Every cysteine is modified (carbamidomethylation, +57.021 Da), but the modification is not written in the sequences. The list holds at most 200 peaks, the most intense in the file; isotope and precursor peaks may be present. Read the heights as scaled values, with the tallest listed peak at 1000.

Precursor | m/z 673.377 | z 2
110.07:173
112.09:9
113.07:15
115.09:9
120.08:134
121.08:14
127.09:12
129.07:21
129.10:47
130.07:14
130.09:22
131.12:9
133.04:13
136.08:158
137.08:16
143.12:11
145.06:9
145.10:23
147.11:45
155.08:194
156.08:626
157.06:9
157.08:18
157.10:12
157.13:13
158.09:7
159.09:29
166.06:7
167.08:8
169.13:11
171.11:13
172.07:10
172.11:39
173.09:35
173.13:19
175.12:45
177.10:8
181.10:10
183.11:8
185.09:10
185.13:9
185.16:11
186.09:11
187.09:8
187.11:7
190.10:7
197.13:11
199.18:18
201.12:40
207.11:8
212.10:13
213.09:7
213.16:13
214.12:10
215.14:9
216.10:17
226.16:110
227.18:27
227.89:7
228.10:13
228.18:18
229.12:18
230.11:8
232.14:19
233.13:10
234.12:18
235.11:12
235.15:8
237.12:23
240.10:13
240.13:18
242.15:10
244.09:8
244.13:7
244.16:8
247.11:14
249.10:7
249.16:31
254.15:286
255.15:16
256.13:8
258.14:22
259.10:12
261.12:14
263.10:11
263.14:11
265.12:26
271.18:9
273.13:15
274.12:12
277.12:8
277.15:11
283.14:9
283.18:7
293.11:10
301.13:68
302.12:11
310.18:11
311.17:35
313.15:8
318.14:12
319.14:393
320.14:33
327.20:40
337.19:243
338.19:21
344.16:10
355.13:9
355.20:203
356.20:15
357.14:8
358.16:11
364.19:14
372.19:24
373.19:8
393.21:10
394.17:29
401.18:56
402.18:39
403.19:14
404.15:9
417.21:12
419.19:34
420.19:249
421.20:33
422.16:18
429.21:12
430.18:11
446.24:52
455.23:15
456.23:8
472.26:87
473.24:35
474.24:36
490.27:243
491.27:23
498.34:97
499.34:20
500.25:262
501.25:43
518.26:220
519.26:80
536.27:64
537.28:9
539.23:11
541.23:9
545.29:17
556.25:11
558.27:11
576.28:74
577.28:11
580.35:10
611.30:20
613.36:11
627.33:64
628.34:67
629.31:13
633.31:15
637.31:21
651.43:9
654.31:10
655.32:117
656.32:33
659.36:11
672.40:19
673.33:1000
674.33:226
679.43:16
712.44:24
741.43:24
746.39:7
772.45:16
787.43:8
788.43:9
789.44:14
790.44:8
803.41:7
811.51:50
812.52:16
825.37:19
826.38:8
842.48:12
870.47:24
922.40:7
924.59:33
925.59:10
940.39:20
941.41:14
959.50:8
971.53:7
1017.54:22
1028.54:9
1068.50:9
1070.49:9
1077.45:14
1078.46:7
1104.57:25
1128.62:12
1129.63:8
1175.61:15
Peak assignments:
175.12 → y1
498.34 → y4
613.36 → y5
712.44 → y6
811.51 → y7
924.59 → y8
145.06 → b2
259.10 → b4
158.09 → y1-17
271.18 → y2-17
404.15 → b5-18
112.09 → immonium R-17
136.08 → immonium Y
137.08 → immonium Y M+1
499.34 → y4 M+1
925.59 → y8 M+1
Peptide: SGGGYIVVDPILR, probability 0.90
Mods: none | Formula: C61H100N16O18 | Monoisotopic mass: 1344.7402 Da | Explained intensity: 6% | Backbone bonds with an ion: 8 of 12 | From protein: Glycogen debranching enzyme (AGL, P35573) | Position in protein: 102-114 | Measured neutral mass: 1344.739 Da | Stretches of unproven order: S1-G2, P10-L12

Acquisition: Species: Homo sapiens. Experimental condition: strain: primary bone marrow mesenchymal stem cells; material: extracellular vesicles from conditioned medium; treatment: 3D dynamic aggregate culture; medium: alpha-MEM with 10% EV-depleted fetal bovine serum; extract: PEG precipitation, S-trap digest, high pH reversed-phase fractionation. The protein sample was treated with trypsin for digestion. Mass spectrometer: Q Exactive HF.